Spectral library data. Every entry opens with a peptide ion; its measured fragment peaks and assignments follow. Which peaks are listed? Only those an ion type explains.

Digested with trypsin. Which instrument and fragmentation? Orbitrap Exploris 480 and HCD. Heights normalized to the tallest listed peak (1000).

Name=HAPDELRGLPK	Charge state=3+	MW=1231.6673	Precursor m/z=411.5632
n	Mass	RA	Annotation
1	110.0711	871	imm. H
2	129.1021	800	y1-H2O
3	130.0860	229	y1-NH3
4	147.1125	529	y1
5	181.1085	508	a2
6	209.1030	1000	b2
7	244.1653	318	y2
8	284.1244	162	APD internal
9	342.2321	237	y6^2
10	438.7196	254	b8^2
11	495.2618	755	b9^2
12	512.7930	655	y9^2
13	548.3088	215	y10^2
Assignment confidence: high

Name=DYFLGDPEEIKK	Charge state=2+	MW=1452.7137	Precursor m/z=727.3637
n	Mass	RA	Annotation
1	120.0807	665	imm. F
2	129.1022	407	y1-H2O
3	136.0755	122	imm. Y
4	147.1127	172	y1
5	233.1644	176	FL-CO internal
6	251.1023	726	a2
7	261.1591	99	FL internal
8	275.2072	133	y2
9	279.0972	883	b2
10	426.1650	490	b3
11	588.3187	164	y10^2
12	743.4296	919	y6
13	858.4547	124	y7
14	915.4770	1000	y8
15	1028.5614	554	y9
16	1175.6250	266	y10
Assignment confidence: high

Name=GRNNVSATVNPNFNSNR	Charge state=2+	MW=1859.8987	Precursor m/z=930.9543
n	Mass	RA	Annotation
1	175.1184	246	y1
2	197.1029	112	b2-NH3
3	214.1296	112	b2
4	425.1880	51	b4-NH3
5	473.2107	71	y4-NH3
6	524.2563	51	b5-NH3
7	699.3526	64	b7
8	800.3927	48	b8
9	831.3749	103	y7-NH3
10	848.3967	252	y7
11	871.4753	55	a9
12	899.4662	135	b9
13	921.9532	285	parent-H2O^2
14	922.4457	1000	parent-NH3^2
15	945.4147	90	y8-NH3
16	962.4411	152	y8
17	1013.5085	270	b10
18	1061.5115	68	y9
19	1162.5546	110	y10
20	1233.5930	84	y11
21	1320.6298	215	y12
22	1647.7904	69	y15
23	1686.8046	66	b16
Assignment confidence: high